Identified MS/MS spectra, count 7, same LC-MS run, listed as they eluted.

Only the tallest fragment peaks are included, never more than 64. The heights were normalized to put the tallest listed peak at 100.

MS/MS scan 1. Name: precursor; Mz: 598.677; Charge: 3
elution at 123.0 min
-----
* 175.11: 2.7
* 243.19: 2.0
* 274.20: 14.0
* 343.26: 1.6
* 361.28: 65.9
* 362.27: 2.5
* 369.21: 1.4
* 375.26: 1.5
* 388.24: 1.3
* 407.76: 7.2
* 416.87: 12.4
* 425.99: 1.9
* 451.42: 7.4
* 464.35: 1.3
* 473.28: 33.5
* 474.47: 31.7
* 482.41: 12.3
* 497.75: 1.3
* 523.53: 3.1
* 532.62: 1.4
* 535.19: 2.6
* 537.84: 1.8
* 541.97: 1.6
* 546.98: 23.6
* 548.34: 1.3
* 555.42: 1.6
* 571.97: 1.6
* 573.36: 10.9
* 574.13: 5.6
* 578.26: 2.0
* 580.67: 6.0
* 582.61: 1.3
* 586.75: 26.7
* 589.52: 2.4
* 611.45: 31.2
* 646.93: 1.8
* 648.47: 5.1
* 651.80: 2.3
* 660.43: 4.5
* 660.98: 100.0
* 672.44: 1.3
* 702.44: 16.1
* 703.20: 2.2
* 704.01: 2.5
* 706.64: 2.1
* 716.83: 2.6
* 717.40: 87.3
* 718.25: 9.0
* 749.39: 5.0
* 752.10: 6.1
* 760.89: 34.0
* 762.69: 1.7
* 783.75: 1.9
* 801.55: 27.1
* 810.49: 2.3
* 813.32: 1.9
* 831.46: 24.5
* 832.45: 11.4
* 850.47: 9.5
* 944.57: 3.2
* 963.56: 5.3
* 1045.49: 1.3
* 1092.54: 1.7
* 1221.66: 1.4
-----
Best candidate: [TMTpro]-TELTTLEEVLSVR
Match confidence: firm
Molecular formula: C72[13C]7H137N17[15N]2O27; Matched intensity: 71%; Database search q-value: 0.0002; Neutral mass: 1793.009 Da
Peak identities:
-----
* 175.11: 2.7 <y1+>
* 243.19: 2.0 <n/a>
* 274.20: 14.0 <y2+>
* 343.26: 1.6 <n/a>
* 361.28: 65.9 <y3+>
* 362.27: 2.5 <y3+ isotope>
* 369.21: 1.4 <n/a>
* 375.26: 1.5 <n/a>
* 388.24: 1.3 <n/a>
* 407.76: 7.2 <n/a>
* 416.87: 12.4 <n/a>
* 425.99: 1.9 <n/a>
* 451.42: 7.4 <n/a>
* 464.35: 1.3 <n/a>
* 473.28: 33.5 <n/a>
* 474.47: 31.7 <n/a>
* 482.41: 12.3 <b6++>
* 497.75: 1.3 <n/a>
* 523.53: 3.1 <y9++>
* 532.62: 1.4 <n/a>
* 535.19: 2.6 <b2+>
* 537.84: 1.8 <n/a>
* 541.97: 1.6 <n/a>
* 546.98: 23.6 <b7++>
* 548.34: 1.3 <n/a>
* 555.42: 1.6 <n/a>
* 571.97: 1.6 <n/a>
* 573.36: 10.9 <y5+>
* 574.13: 5.6 <n/a>
* 578.26: 2.0 <n/a>
* 580.67: 6.0 <n/a>
* 582.61: 1.3 <n/a>
* 586.75: 26.7 <n/a>
* 589.52: 2.4 <n/a>
* 611.45: 31.2 <b8++>
* 646.93: 1.8 <n/a>
* 648.47: 5.1 <b3+>
* 651.80: 2.3 <b9-H2O++>
* 660.43: 4.5 <n/a>
* 660.98: 100.0 <b9++>
* 672.44: 1.3 <n/a>
* 702.44: 16.1 <y6+>
* 703.20: 2.2 <n/a>
* 704.01: 2.5 <n/a>
* 706.64: 2.1 <n/a>
* 716.83: 2.6 <n/a>
* 717.40: 87.3 <b10++>
* 718.25: 9.0 <n/a>
* 749.39: 5.0 <b4+>
* 752.10: 6.1 <b11-H2O++>
* 760.89: 34.0 <b11++>
* 762.69: 1.7 <n/a>
* 783.75: 1.9 <n/a>
* 801.55: 27.1 <b12-H2O++>
* 810.49: 2.3 <b12++>
* 813.32: 1.9 <n/a>
* 831.46: 24.5 <y7+>
* 832.45: 11.4 <n/a>
* 850.47: 9.5 <b5+>
* 944.57: 3.2 <y8+>
* 963.56: 5.3 <b6+>
* 1045.49: 1.3 <n/a>
* 1092.54: 1.7 <n/a>
* 1221.66: 1.4 <b8+>
-----

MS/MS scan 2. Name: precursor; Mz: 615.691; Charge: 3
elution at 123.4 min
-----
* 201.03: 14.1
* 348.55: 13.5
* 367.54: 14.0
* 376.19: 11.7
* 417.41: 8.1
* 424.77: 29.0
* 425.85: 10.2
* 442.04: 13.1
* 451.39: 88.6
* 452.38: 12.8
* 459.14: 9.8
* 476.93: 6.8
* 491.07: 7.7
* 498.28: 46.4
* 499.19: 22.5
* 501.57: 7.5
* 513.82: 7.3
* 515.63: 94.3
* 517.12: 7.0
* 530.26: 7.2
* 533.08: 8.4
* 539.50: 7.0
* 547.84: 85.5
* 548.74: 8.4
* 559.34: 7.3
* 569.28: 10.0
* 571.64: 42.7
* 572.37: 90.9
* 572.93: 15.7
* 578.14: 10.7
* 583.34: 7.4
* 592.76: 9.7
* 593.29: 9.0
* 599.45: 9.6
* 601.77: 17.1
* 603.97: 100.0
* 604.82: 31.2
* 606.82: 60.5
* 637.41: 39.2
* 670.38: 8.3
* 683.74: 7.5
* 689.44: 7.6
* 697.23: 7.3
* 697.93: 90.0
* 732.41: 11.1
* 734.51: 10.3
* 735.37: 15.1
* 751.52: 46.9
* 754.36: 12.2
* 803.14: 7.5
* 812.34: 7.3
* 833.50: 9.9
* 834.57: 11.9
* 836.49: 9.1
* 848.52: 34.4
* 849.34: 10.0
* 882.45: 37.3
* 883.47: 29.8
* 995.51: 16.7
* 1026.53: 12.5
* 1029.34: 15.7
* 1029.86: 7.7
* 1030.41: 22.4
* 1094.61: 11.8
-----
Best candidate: [TMTpro]-EVAMIFVNWK[TMTpro]
Match confidence: firm
Molecular formula: C75[13C]14H139N15[15N]4O20S; Matched intensity: 37%; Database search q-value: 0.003; Neutral mass: 1844.051 Da
Peak identities:
-----
* 201.03: 14.1 <n/a>
* 348.55: 13.5 <n/a>
* 367.54: 14.0 <n/a>
* 376.19: 11.7 <n/a>
* 417.41: 8.1 <n/a>
* 424.77: 29.0 <b5++>
* 425.85: 10.2 <n/a>
* 442.04: 13.1 <n/a>
* 451.39: 88.6 <y1+>
* 452.38: 12.8 <y1+ isotope>
* 459.14: 9.8 <n/a>
* 476.93: 6.8 <n/a>
* 491.07: 7.7 <n/a>
* 498.28: 46.4 <b6++>
* 499.19: 22.5 <n/a>
* 501.57: 7.5 <n/a>
* 513.82: 7.3 <n/a>
* 515.63: 94.3 <n/a>
* 517.12: 7.0 <n/a>
* 530.26: 7.2 <n/a>
* 533.08: 8.4 <n/a>
* 539.50: 7.0 <n/a>
* 547.84: 85.5 <b7++>
* 548.74: 8.4 <n/a>
* 559.34: 7.3 <n/a>
* 569.28: 10.0 <n/a>
* 571.64: 42.7 <n/a>
* 572.37: 90.9 <n/a>
* 572.93: 15.7 <n/a>
* 578.14: 10.7 <n/a>
* 583.34: 7.4 <n/a>
* 592.76: 9.7 <n/a>
* 593.29: 9.0 <n/a>
* 599.45: 9.6 <n/a>
* 601.77: 17.1 <n/a>
* 603.97: 100.0 <n/a>
* 604.82: 31.2 <n/a>
* 606.82: 60.5 <n/a>
* 637.41: 39.2 <y2+>
* 670.38: 8.3 <n/a>
* 683.74: 7.5 <n/a>
* 689.44: 7.6 <n/a>
* 697.23: 7.3 <n/a>
* 697.93: 90.0 <b9++>
* 732.41: 11.1 <n/a>
* 734.51: 10.3 <y3-NH3+>
* 735.37: 15.1 <b4+>
* 751.52: 46.9 <y3+>
* 754.36: 12.2 <n/a>
* 803.14: 7.5 <n/a>
* 812.34: 7.3 <n/a>
* 833.50: 9.9 <y4-NH3+>
* 834.57: 11.9 <n/a>
* 836.49: 9.1 <n/a>
* 848.52: 34.4 <b5+>
* 849.34: 10.0 <b5+ isotope>
* 882.45: 37.3 <n/a>
* 883.47: 29.8 <n/a>
* 995.51: 16.7 <b6+>
* 1026.53: 12.5 <n/a>
* 1029.34: 15.7 <n/a>
* 1029.86: 7.7 <n/a>
* 1030.41: 22.4 <n/a>
* 1094.61: 11.8 <b7+>
-----

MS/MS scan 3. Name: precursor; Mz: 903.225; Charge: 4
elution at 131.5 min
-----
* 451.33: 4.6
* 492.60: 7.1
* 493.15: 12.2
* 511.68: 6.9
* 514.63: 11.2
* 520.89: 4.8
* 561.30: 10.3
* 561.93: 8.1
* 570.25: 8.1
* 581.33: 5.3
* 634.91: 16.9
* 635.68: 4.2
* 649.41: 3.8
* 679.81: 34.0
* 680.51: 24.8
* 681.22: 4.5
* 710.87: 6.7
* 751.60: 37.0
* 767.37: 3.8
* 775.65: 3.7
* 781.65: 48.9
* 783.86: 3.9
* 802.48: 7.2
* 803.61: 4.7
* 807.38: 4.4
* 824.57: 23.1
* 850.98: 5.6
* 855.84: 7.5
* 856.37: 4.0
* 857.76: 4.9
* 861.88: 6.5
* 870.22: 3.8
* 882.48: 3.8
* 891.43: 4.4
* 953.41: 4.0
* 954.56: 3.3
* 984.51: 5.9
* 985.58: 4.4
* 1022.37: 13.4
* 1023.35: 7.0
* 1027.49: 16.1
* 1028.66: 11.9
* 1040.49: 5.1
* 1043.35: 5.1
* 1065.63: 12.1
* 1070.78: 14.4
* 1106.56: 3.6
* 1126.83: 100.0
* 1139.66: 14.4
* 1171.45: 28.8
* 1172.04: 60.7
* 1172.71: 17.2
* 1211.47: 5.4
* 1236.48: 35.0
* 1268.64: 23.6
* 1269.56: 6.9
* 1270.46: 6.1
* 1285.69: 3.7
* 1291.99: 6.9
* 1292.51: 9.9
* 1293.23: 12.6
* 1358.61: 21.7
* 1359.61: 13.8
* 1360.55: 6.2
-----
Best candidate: [TMTpro]-YLWDASVEPDPEK[TMTpro]IPSFPPDLGFPER
Match confidence: good
Molecular formula: C157[13C]14H251N33[15N]4O48; Matched intensity: 62%; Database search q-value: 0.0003; Neutral mass: 3608.871 Da
Peak identities:
-----
* 451.33: 4.6 <n/a>
* 492.60: 7.1 <n/a>
* 493.15: 12.2 <n/a>
* 511.68: 6.9 <n/a>
* 514.63: 11.2 <y9++>
* 520.89: 4.8 <n/a>
* 561.30: 10.3 <n/a>
* 561.93: 8.1 <n/a>
* 570.25: 8.1 <b7++>
* 581.33: 5.3 <b2+>
* 634.91: 16.9 <b8++>
* 635.68: 4.2 <n/a>
* 649.41: 3.8 <n/a>
* 679.81: 34.0 <y12++>
* 680.51: 24.8 <n/a>
* 681.22: 4.5 <n/a>
* 710.87: 6.7 <n/a>
* 751.60: 37.0 <n/a>
* 767.37: 3.8 <b3+>
* 775.65: 3.7 <n/a>
* 781.65: 48.9 <y18+++>
* 783.86: 3.9 <n/a>
* 802.48: 7.2 <n/a>
* 803.61: 4.7 <n/a>
* 807.38: 4.4 <n/a>
* 824.57: 23.1 <y19+++>
* 850.98: 5.6 <n/a>
* 855.84: 7.5 <n/a>
* 856.37: 4.0 <n/a>
* 857.76: 4.9 <n/a>
* 861.88: 6.5 <n/a>
* 870.22: 3.8 <n/a>
* 882.48: 3.8 <b4+>
* 891.43: 4.4 <n/a>
* 953.41: 4.0 <b5+>
* 954.56: 3.3 <n/a>
* 984.51: 5.9 <n/a>
* 985.58: 4.4 <n/a>
* 1022.37: 13.4 <b6-H2O+>
* 1023.35: 7.0 <b6-H2O+ isotope>
* 1027.49: 16.1 <y9+>
* 1028.66: 11.9 <y9+ isotope>
* 1040.49: 5.1 <b6+>
* 1043.35: 5.1 <n/a>
* 1065.63: 12.1 <y16++>
* 1070.78: 14.4 <n/a>
* 1106.56: 3.6 <n/a>
* 1126.83: 100.0 <b14++>
* 1139.66: 14.4 <b7+>
* 1171.45: 28.8 <n/a>
* 1172.04: 60.7 <y18++>
* 1172.71: 17.2 <n/a>
* 1211.47: 5.4 <n/a>
* 1236.48: 35.0 <y19++>
* 1268.64: 23.6 <b8+>
* 1269.56: 6.9 <b8+ isotope>
* 1270.46: 6.1 <n/a>
* 1285.69: 3.7 <y20++>
* 1291.99: 6.9 <n/a>
* 1292.51: 9.9 <b17++>
* 1293.23: 12.6 <n/a>
* 1358.61: 21.7 <y12+>
* 1359.61: 13.8 <y12+ isotope>
* 1360.55: 6.2 <n/a>
-----

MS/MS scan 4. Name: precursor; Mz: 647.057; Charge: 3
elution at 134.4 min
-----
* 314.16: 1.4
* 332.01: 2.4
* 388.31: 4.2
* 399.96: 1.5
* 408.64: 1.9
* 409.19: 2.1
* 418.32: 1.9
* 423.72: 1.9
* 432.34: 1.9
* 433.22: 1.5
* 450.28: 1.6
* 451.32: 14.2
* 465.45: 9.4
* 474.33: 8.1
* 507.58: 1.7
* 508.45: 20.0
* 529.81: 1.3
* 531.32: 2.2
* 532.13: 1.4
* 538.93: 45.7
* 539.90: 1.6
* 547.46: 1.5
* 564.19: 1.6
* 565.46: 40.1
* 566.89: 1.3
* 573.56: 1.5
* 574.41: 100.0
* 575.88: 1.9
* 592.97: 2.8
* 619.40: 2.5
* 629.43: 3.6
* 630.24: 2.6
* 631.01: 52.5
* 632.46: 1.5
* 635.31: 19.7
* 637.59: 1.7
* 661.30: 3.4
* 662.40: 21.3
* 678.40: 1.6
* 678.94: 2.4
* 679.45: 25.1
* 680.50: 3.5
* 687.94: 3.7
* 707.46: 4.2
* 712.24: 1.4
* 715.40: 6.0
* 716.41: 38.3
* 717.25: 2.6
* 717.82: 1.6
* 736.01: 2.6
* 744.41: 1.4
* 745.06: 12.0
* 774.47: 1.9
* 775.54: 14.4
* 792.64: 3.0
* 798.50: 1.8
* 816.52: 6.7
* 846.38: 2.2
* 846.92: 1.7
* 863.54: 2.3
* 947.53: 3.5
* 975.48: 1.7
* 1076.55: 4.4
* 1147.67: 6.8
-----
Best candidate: [TMTpro]-LLLATMEALNGGK[TMTpro]
Match confidence: firm
Molecular formula: C74[13C]14H153N17[15N]4O24S; Matched intensity: 84%; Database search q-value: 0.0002; Neutral mass: 1938.149 Da
Peak identities:
-----
* 314.16: 1.4 <n/a>
* 332.01: 2.4 <n/a>
* 388.31: 4.2 <n/a>
* 399.96: 1.5 <n/a>
* 408.64: 1.9 <n/a>
* 409.19: 2.1 <n/a>
* 418.32: 1.9 <n/a>
* 423.72: 1.9 <n/a>
* 432.34: 1.9 <n/a>
* 433.22: 1.5 <n/a>
* 450.28: 1.6 <n/a>
* 451.32: 14.2 <y1+>
* 465.45: 9.4 <b6-H2O++>
* 474.33: 8.1 <b6++>
* 507.58: 1.7 <n/a>
* 508.45: 20.0 <y2+>
* 529.81: 1.3 <n/a>
* 531.32: 2.2 <b2+>
* 532.13: 1.4 <n/a>
* 538.93: 45.7 <b7++>
* 539.90: 1.6 <n/a>
* 547.46: 1.5 <n/a>
* 564.19: 1.6 <n/a>
* 565.46: 40.1 <y3+>
* 566.89: 1.3 <n/a>
* 573.56: 1.5 <n/a>
* 574.41: 100.0 <b8++>
* 575.88: 1.9 <n/a>
* 592.97: 2.8 <n/a>
* 619.40: 2.5 <n/a>
* 629.43: 3.6 <n/a>
* 630.24: 2.6 <n/a>
* 631.01: 52.5 <b9++>
* 632.46: 1.5 <n/a>
* 635.31: 19.7 <n/a>
* 637.59: 1.7 <n/a>
* 661.30: 3.4 <y4-H2O+>
* 662.40: 21.3 <y4-NH3+>
* 678.40: 1.6 <n/a>
* 678.94: 2.4 <b10-H2O++>
* 679.45: 25.1 <y4+>
* 680.50: 3.5 <y4+ isotope>
* 687.94: 3.7 <b10++>
* 707.46: 4.2 <b11-H2O++>
* 712.24: 1.4 <n/a>
* 715.40: 6.0 <b4+>
* 716.41: 38.3 <b11++>
* 717.25: 2.6 <n/a>
* 717.82: 1.6 <n/a>
* 736.01: 2.6 <b12-H2O++>
* 744.41: 1.4 <n/a>
* 745.06: 12.0 <b12++>
* 774.47: 1.9 <n/a>
* 775.54: 14.4 <y5-NH3+>
* 792.64: 3.0 <y5+>
* 798.50: 1.8 <n/a>
* 816.52: 6.7 <b5+>
* 846.38: 2.2 <n/a>
* 846.92: 1.7 <n/a>
* 863.54: 2.3 <y6+>
* 947.53: 3.5 <b6+>
* 975.48: 1.7 <n/a>
* 1076.55: 4.4 <b7+>
* 1147.67: 6.8 <b8+>
-----

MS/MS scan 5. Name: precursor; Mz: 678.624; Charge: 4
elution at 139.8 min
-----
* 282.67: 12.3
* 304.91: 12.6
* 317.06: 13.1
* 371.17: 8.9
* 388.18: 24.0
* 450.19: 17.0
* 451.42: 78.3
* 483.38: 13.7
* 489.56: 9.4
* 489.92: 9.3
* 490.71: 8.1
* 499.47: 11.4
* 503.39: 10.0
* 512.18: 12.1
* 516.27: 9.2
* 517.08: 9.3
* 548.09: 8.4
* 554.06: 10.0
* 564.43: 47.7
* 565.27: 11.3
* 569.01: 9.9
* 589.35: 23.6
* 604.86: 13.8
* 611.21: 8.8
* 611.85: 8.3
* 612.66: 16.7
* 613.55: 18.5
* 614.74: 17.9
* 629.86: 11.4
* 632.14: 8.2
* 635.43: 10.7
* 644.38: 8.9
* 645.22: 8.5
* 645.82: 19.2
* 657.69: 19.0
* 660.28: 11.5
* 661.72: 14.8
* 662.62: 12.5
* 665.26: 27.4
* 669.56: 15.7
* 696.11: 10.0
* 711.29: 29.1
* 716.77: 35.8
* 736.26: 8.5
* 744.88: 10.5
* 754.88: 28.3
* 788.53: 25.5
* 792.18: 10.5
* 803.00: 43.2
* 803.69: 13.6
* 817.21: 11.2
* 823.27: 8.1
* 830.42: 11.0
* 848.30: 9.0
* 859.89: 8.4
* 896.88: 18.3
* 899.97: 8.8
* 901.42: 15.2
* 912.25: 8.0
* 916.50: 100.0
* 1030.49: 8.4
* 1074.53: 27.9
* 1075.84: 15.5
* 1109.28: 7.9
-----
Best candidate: [TMTpro]-GVDVIIEM[Oxidation]LANENLSNDLK[TMTpro]
Match confidence: good
Molecular formula: C105[13C]14H201N25[15N]4O39S; Matched intensity: 33%; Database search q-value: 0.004; Neutral mass: 2710.467 Da
Peak identities:
-----
* 282.67: 12.3 <n/a>
* 304.91: 12.6 <n/a>
* 317.06: 13.1 <n/a>
* 371.17: 8.9 <n/a>
* 388.18: 24.0 <n/a>
* 450.19: 17.0 <n/a>
* 451.42: 78.3 <y1+>
* 483.38: 13.7 <n/a>
* 489.56: 9.4 <n/a>
* 489.92: 9.3 <n/a>
* 490.71: 8.1 <n/a>
* 499.47: 11.4 <n/a>
* 503.39: 10.0 <n/a>
* 512.18: 12.1 <n/a>
* 516.27: 9.2 <n/a>
* 517.08: 9.3 <n/a>
* 548.09: 8.4 <n/a>
* 554.06: 10.0 <n/a>
* 564.43: 47.7 <y2+>
* 565.27: 11.3 <y2+ isotope>
* 569.01: 9.9 <n/a>
* 589.35: 23.6 <n/a>
* 604.86: 13.8 <n/a>
* 611.21: 8.8 <n/a>
* 611.85: 8.3 <n/a>
* 612.66: 16.7 <n/a>
* 613.55: 18.5 <n/a>
* 614.74: 17.9 <n/a>
* 629.86: 11.4 <n/a>
* 632.14: 8.2 <n/a>
* 635.43: 10.7 <n/a>
* 644.38: 8.9 <n/a>
* 645.22: 8.5 <n/a>
* 645.82: 19.2 <b9++>
* 657.69: 19.0 <n/a>
* 660.28: 11.5 <n/a>
* 661.72: 14.8 <n/a>
* 662.62: 12.5 <n/a>
* 665.26: 27.4 <n/a>
* 669.56: 15.7 <n/a>
* 696.11: 10.0 <n/a>
* 711.29: 29.1 <n/a>
* 716.77: 35.8 <n/a>
* 736.26: 8.5 <n/a>
* 744.88: 10.5 <n/a>
* 754.88: 28.3 <n/a>
* 788.53: 25.5 <b5+>
* 792.18: 10.5 <n/a>
* 803.00: 43.2 <b12++>
* 803.69: 13.6 <n/a>
* 817.21: 11.2 <n/a>
* 823.27: 8.1 <n/a>
* 830.42: 11.0 <n/a>
* 848.30: 9.0 <n/a>
* 859.89: 8.4 <b13++>
* 896.88: 18.3 <n/a>
* 899.97: 8.8 <n/a>
* 901.42: 15.2 <n/a>
* 912.25: 8.0 <n/a>
* 916.50: 100.0 <b14++>
* 1030.49: 8.4 <n/a>
* 1074.53: 27.9 <b17++>
* 1075.84: 15.5 <n/a>
* 1109.28: 7.9 <n/a>
-----

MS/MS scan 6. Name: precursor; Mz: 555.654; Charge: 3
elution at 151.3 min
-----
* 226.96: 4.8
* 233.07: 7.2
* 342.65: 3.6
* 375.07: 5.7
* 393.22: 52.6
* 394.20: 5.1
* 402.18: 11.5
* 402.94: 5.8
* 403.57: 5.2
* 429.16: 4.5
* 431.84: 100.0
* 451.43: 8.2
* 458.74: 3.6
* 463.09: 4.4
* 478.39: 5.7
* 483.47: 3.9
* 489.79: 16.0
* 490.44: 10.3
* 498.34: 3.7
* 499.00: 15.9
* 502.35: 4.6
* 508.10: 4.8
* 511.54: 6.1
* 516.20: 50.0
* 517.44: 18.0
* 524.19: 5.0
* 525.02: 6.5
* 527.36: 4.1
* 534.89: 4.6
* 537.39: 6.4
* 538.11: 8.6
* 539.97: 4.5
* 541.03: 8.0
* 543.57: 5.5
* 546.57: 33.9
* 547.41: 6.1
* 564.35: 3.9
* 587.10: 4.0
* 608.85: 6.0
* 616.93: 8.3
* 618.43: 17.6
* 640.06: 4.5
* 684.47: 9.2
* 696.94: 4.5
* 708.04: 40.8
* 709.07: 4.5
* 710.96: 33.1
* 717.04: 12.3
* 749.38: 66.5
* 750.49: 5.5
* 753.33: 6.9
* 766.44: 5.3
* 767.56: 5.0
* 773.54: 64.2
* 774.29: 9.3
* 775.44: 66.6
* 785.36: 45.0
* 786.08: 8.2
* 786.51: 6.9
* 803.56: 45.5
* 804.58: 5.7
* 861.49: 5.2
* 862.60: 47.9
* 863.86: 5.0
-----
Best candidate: [TMTpro]-LAEMLPSVSSILT
Match confidence: good
Molecular formula: C68[13C]7H130N14[15N]2O23S; Matched intensity: 32%; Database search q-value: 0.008; Neutral mass: 1663.940 Da
Peak identities:
-----
* 226.96: 4.8 <n/a>
* 233.07: 7.2 <n/a>
* 342.65: 3.6 <n/a>
* 375.07: 5.7 <n/a>
* 393.22: 52.6 <n/a>
* 394.20: 5.1 <n/a>
* 402.18: 11.5 <n/a>
* 402.94: 5.8 <n/a>
* 403.57: 5.2 <n/a>
* 429.16: 4.5 <n/a>
* 431.84: 100.0 <n/a>
* 451.43: 8.2 <n/a>
* 458.74: 3.6 <n/a>
* 463.09: 4.4 <n/a>
* 478.39: 5.7 <n/a>
* 483.47: 3.9 <n/a>
* 489.79: 16.0 <n/a>
* 490.44: 10.3 <n/a>
* 498.34: 3.7 <n/a>
* 499.00: 15.9 <n/a>
* 502.35: 4.6 <y5-H2O+>
* 508.10: 4.8 <n/a>
* 511.54: 6.1 <n/a>
* 516.20: 50.0 <n/a>
* 517.44: 18.0 <n/a>
* 524.19: 5.0 <n/a>
* 525.02: 6.5 <n/a>
* 527.36: 4.1 <n/a>
* 534.89: 4.6 <n/a>
* 537.39: 6.4 <n/a>
* 538.11: 8.6 <n/a>
* 539.97: 4.5 <n/a>
* 541.03: 8.0 <n/a>
* 543.57: 5.5 <n/a>
* 546.57: 33.9 <n/a>
* 547.41: 6.1 <n/a>
* 564.35: 3.9 <n/a>
* 587.10: 4.0 <n/a>
* 608.85: 6.0 <n/a>
* 616.93: 8.3 <b9++>
* 618.43: 17.6 <b3+>
* 640.06: 4.5 <n/a>
* 684.47: 9.2 <n/a>
* 696.94: 4.5 <n/a>
* 708.04: 40.8 <b11-H2O++>
* 709.07: 4.5 <n/a>
* 710.96: 33.1 <n/a>
* 717.04: 12.3 <b11++>
* 749.38: 66.5 <b4+>
* 750.49: 5.5 <b4+ isotope>
* 753.33: 6.9 <n/a>
* 766.44: 5.3 <n/a>
* 767.56: 5.0 <n/a>
* 773.54: 64.2 <b12++>
* 774.29: 9.3 <n/a>
* 775.44: 66.6 <n/a>
* 785.36: 45.0 <n/a>
* 786.08: 8.2 <n/a>
* 786.51: 6.9 <n/a>
* 803.56: 45.5 <y8+>
* 804.58: 5.7 <y8+ isotope>
* 861.49: 5.2 <n/a>
* 862.60: 47.9 <b5+>
* 863.86: 5.0 <n/a>
-----

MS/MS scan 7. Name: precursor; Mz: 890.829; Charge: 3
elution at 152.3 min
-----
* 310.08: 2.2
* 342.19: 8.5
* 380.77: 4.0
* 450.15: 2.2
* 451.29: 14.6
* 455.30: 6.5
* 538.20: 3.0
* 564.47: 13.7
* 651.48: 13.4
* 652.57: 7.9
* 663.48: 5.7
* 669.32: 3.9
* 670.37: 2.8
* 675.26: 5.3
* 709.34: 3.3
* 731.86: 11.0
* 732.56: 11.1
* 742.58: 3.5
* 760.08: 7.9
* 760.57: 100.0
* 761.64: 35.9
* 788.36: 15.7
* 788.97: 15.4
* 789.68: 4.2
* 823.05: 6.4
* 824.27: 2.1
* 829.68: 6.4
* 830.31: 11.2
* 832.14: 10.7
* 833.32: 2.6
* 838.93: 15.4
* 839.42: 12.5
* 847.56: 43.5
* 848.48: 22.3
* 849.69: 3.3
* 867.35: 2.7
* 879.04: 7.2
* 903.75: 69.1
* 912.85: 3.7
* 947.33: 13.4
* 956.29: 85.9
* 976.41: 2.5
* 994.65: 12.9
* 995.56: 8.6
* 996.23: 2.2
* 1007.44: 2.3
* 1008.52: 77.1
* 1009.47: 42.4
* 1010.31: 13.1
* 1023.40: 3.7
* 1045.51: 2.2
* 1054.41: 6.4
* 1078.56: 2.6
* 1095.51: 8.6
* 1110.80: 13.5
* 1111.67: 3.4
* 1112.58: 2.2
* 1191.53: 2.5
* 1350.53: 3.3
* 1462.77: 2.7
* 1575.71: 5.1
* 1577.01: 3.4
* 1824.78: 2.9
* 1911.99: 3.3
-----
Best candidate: [TMTpro]-MGESWIPEDLLTFSPVLK[TMTpro]
Match confidence: firm
Molecular formula: C112[13C]14H198N22[15N]4O34S; Matched intensity: 77%; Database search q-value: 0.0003; Neutral mass: 2669.465 Da
Peak identities:
-----
* 310.08: 2.2 <n/a>
* 342.19: 8.5 <n/a>
* 380.77: 4.0 <y4++>
* 450.15: 2.2 <n/a>
* 451.29: 14.6 <y1+>
* 455.30: 6.5 <n/a>
* 538.20: 3.0 <n/a>
* 564.47: 13.7 <y2+>
* 651.48: 13.4 <n/a>
* 652.57: 7.9 <n/a>
* 663.48: 5.7 <y3+>
* 669.32: 3.9 <n/a>
* 670.37: 2.8 <n/a>
* 675.26: 5.3 <b9++>
* 709.34: 3.3 <b4+>
* 731.86: 11.0 <b10++>
* 732.56: 11.1 <n/a>
* 742.58: 3.5 <y4-H2O+>
* 760.08: 7.9 <n/a>
* 760.57: 100.0 <y4+>
* 761.64: 35.9 <y4+ isotope>
* 788.36: 15.7 <b11++>
* 788.97: 15.4 <n/a>
* 789.68: 4.2 <n/a>
* 823.05: 6.4 <y12-H2O++>
* 824.27: 2.1 <n/a>
* 829.68: 6.4 <n/a>
* 830.31: 11.2 <b12-H2O++ or b12-NH3++>
* 832.14: 10.7 <y12++>
* 833.32: 2.6 <n/a>
* 838.93: 15.4 <b12++>
* 839.42: 12.5 <n/a>
* 847.56: 43.5 <y5+>
* 848.48: 22.3 <y5+ isotope>
* 849.69: 3.3 <n/a>
* 867.35: 2.7 <n/a>
* 879.04: 7.2 <n/a>
* 903.75: 69.1 <b13-H2O++>
* 912.85: 3.7 <n/a>
* 947.33: 13.4 <n/a>
* 956.29: 85.9 <b14++>
* 976.41: 2.5 <n/a>
* 994.65: 12.9 <y6+>
* 995.56: 8.6 <y6+ isotope>
* 996.23: 2.2 <n/a>
* 1007.44: 2.3 <n/a>
* 1008.52: 77.1 <b6+>
* 1009.47: 42.4 <b6+ isotope>
* 1010.31: 13.1 <n/a>
* 1023.40: 3.7 <n/a>
* 1045.51: 2.2 <n/a>
* 1054.41: 6.4 <n/a>
* 1078.56: 2.6 <y7-NH3+>
* 1095.51: 8.6 <y7+>
* 1110.80: 13.5 <b17++>
* 1111.67: 3.4 <n/a>
* 1112.58: 2.2 <n/a>
* 1191.53: 2.5 <n/a>
* 1350.53: 3.3 <n/a>
* 1462.77: 2.7 <b10+>
* 1575.71: 5.1 <b11+>
* 1577.01: 3.4 <n/a>
* 1824.78: 2.9 <n/a>
* 1911.99: 3.3 <n/a>
-----

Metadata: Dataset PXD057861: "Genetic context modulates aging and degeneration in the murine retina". The sample was obtained from Mus musculus. Sample details: material: retina; mixed conditions: nine mouse strains at 4, 12 and 18 months, both sexes, plus pooled carrier channel. Digestion: trypsin. The spectra come from Orbitrap Eclipse, and fragmentation was by CID. Fragment m/z values are accurate only to about 0.5.